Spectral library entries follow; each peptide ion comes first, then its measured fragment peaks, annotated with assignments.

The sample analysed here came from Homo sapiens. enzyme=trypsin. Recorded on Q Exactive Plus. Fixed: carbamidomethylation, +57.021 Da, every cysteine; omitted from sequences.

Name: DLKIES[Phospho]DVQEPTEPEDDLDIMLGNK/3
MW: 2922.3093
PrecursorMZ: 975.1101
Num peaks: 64
120.080 7
129.102 30 y1-H2O
136.072 14
147.112 11 y1
152.056 22
155.080 3
157.096 3
159.090 14
167.081 3
171.112 14 LG internal
175.118 7
181.096 32 PT-H2O internal
185.091 3
199.107 26 PT internal
201.122 9 a2
209.091 9 EP-H2O internal
213.085 9 TE-H2O internal
215.138 4
227.101 23 EP internal
229.117 3 b2
231.095 3 TE internal
241.081 9
244.128 3 y2-NH3
258.106 10 QE internal
261.154 4 y2
284.122 8
292.127 11
307.030 4
310.138 33 EPT-H2O internal
318.176 28 y3
328.149 18 EPT internal
339.202 3 b3-H2O
342.127 12 PED internal
353.179 3
357.212 3 b3
369.223 13
399.161 3
403.053 4
412.180 3
431.259 18 y4
457.154 15 PEDD internal
459.184 11
468.242 4
470.295 9 b4
472.273 7
542.239 8
562.299 27 y5
599.338 9 b5
671.261 9
675.385 21 y6
680.322 64 y12^2
685.261 19 PEDDLD internal
742.305 9
783.387 16 b7-H3PO4
790.411 26 y7
843.891 21 y15^2
877.476 6
882.457 19 b8-H3PO4
903.490 15 y8
1010.512 17 b9-H3PO4
1133.548 25 y10
1139.552 44 b10-H3PO4
1237.532 15 b10
1359.639 100 y12
Est. probability: 99%